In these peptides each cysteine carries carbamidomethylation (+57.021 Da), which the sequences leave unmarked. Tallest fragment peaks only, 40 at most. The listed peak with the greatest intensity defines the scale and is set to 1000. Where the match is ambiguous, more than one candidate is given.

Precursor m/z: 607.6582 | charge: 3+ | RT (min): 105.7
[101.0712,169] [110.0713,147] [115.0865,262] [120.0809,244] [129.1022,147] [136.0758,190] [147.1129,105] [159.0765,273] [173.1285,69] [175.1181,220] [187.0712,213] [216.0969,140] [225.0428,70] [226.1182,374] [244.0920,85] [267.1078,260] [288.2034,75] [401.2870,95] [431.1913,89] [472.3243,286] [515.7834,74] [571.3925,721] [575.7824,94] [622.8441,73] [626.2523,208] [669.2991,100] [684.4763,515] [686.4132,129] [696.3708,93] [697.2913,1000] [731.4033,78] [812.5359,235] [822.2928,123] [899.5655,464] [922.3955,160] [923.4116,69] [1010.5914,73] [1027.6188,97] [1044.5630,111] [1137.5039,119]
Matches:
1) HEPFDAPQSQIVALLR	99%
Modified residues: none; Molecular formula: C82H129N23O24; Monoisotopic mass: 1819.9581 Da; Bond coverage: 12 of 15
Assigned peaks: 175.1181 y_1, 288.2034 y_2, 401.2870 y_3, 472.3243 y_4, 571.3925 y_5, 684.4763 y_6, 812.5359 y_7, 899.5655 y_8, 1027.6188 y_9, 267.1078 b_2, 626.2523 b_5, 697.2913 b_6, 922.3955 b_8, 1137.5039 b_10, 1010.5914 y_9-17, 669.2991 a_6, 159.0765 int DA-28, 187.0712 int DA, 216.0969 int QS, 226.1182 int PQ, 431.1913 int PFDA, 101.0712 immonium Q, 110.0713 immonium H, 120.0809 immonium F

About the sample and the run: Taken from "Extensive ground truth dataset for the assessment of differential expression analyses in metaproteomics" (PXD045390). Enzyme: trypsin. Acquired on Orbitrap Exploris 480 with HCD.